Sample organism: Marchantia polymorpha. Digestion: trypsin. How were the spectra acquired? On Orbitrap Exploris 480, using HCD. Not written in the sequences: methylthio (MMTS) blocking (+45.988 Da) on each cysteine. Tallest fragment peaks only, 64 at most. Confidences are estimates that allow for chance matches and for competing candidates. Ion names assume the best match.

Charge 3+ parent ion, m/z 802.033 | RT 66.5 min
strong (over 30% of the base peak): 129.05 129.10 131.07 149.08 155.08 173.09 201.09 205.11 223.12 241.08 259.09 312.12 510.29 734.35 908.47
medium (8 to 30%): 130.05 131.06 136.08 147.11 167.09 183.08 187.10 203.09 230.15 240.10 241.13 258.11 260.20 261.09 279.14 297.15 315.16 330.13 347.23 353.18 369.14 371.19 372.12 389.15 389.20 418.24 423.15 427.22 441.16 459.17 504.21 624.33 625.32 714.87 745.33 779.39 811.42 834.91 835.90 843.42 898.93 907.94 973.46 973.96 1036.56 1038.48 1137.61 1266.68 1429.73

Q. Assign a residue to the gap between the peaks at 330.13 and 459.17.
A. The distance between the peaks is 129.04, which fits the residue mass of glutamate (E), 129.04.

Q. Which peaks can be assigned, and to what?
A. y1 = 147.11; y2 = 260.20; y3 = 347.23; y4 = 510.29; y5 = 625.32; y7 = 811.42; y8 = 908.47; y9 = 1036.56; y10 = 1137.61; y12++ = 714.87; y13++ = 779.39; y14++ = 843.42; y15++ = 907.94; y16++ = 973.46; b2 = 201.09; b3 = 330.13; b4 = 459.17; y1-H2O = 129.10; y11-H2O++ = 624.33; y14-NH3++ = 834.91; y15-H2O++ = 898.93; b2-H2O = 183.08; b3-H2O = 312.12; b4-H2O = 441.16; a2 = 173.09; int MEQ = 389.15; immonium Y = 136.08; y16++ isotope = 973.96

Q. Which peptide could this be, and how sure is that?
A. EAEEMEQEYQTKPSVDYSLK
ID confidence: 0.99
Also possible: none in contention

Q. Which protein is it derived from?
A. NECAP PHear domain-containing protein (AXG93_3911s1490, A0A176W346), residues 164 to 183; it is shared, with other genes numbering 1.

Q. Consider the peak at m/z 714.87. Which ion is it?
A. The peak at m/z 714.87 belongs to y12++, i.e. the last 12 residues (YQTKPSVDYSLK), charge 2+.